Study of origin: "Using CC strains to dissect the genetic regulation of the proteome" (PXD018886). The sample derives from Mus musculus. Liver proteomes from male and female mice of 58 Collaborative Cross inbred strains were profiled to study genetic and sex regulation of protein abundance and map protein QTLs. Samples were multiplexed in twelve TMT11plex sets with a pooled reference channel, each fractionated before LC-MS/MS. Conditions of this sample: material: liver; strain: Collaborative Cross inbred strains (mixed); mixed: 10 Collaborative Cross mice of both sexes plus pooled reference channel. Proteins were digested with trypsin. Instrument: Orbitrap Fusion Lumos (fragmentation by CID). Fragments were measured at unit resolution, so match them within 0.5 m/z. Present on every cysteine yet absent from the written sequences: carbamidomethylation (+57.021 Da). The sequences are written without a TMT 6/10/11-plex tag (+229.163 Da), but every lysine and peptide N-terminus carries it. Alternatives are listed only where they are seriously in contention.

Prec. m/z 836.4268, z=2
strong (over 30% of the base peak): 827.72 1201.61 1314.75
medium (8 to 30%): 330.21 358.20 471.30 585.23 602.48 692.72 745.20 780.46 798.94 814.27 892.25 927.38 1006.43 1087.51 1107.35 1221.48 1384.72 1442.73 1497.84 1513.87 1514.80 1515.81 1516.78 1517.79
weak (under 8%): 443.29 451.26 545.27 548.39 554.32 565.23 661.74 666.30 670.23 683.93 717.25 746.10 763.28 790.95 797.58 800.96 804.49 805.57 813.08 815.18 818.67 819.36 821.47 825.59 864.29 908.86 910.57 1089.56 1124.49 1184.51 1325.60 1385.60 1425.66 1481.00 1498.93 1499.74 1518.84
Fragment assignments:
451.26 y3
565.23 y4
666.30 y5
780.46 y6
927.38 y7
1087.51 y8
1201.61 y9
1314.75 y10
358.20 b1
471.30 b2
585.23 b3
745.20 b4
892.25 b5
1006.43 b6
1107.35 b7
1221.48 b8
1384.72 b9
1497.84 b10
548.39 y4-17
763.28 y6-17
910.57 y7-17
1184.51 y9-17
1089.56 b7-18
330.21 a1
443.29 a2
717.25 a4
827.72 prec-18(2+)
746.10 b4 M+1
1385.60 b9 M+1
1498.93 b10 M+1
Proposed peptide: QINCFNTNYLR [99%]
Modified residues: only the fixed ones
Formula: C70[13C]4H115N20[15N]O21S
Precursor mass error: -0.7 ppm
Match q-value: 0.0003